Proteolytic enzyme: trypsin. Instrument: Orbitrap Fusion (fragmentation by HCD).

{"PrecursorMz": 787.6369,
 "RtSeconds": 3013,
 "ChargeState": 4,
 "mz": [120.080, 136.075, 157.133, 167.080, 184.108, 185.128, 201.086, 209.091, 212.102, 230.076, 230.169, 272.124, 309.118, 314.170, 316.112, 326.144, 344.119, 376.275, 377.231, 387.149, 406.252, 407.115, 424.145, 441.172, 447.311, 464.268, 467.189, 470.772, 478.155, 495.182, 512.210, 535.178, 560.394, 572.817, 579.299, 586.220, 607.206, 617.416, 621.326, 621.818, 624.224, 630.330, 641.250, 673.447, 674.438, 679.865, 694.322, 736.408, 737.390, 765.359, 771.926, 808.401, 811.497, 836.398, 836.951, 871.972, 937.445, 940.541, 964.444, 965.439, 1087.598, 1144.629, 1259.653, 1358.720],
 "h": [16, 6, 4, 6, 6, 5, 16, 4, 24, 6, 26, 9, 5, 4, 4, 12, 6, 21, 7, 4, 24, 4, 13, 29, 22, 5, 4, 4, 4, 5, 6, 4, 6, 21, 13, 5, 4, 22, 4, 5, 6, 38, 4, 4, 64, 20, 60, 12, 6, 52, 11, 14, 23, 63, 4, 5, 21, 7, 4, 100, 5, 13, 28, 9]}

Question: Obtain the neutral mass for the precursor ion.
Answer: 3146.518 Da = 4 × (m/z − 1.00728).

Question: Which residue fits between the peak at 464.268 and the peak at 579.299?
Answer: The difference is 115.031, which corresponds to aspartate (D), residue mass 115.027.

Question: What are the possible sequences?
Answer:
- (tmt)-FSDDAAEPNNDAEALVN(deam)GFEHGGLAK(tmt) [near certain, 99%]

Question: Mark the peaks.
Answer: 120.08 -> imm(F) | 157.13 -> AL-CO internal | 184.11 -> PN-CO internal | 185.13 -> AL internal | 201.09 -> AE internal | 212.10 -> PN internal | 230.08 -> ND internal | 230.17 -> intact tag | 272.12 -> AAE internal | 314.17 -> EAL internal | 316.11 -> DAE internal | 326.14 -> PNN internal | 344.12 -> NND internal | 376.28 -> y1+ | 387.15 -> DAAE internal | 406.25 -> y6++ | 441.17 -> PNND internal | 447.31 -> y2+ | 464.27 -> b2+ | 470.77 -> y7++ | 512.21 -> PNNDA internal | 560.39 -> y3+ | 572.82 -> y9++ | 579.30 -> b3+ | 617.42 -> y4+ | 621.33 -> y10-H2O++ | 621.82 -> y10-NH3++ | 630.33 -> y10++ | 641.25 -> PNNDAE internal | 674.44 -> y5+ | 679.87 -> y11++ | 694.32 -> b4+ | 736.41 -> y12++ | 765.36 -> b5+ | 771.93 -> y13++ | 808.40 -> a6+ | 811.50 -> y6+ | 836.40 -> b6+ | 871.97 -> y15++ | 937.45 -> a7+ | 940.54 -> y7+ | 965.44 -> b7+ | 1087.60 -> y8+ | 1144.63 -> y9+ | 1259.65 -> y10+ | 1358.72 -> y11+